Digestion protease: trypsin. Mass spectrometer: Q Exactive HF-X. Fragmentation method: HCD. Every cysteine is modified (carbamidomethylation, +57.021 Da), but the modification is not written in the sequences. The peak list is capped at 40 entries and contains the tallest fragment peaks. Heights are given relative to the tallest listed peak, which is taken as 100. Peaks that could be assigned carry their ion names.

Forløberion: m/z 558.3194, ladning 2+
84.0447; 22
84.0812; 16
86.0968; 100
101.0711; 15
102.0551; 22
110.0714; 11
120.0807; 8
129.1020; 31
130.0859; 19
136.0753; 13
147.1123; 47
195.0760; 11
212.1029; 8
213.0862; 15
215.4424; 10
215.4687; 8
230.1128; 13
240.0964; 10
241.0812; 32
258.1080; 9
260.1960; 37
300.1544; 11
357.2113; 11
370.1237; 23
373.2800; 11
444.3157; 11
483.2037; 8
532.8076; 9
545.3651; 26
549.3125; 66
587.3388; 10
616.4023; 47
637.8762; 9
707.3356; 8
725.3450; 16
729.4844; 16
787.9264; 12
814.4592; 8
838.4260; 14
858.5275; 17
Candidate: not identified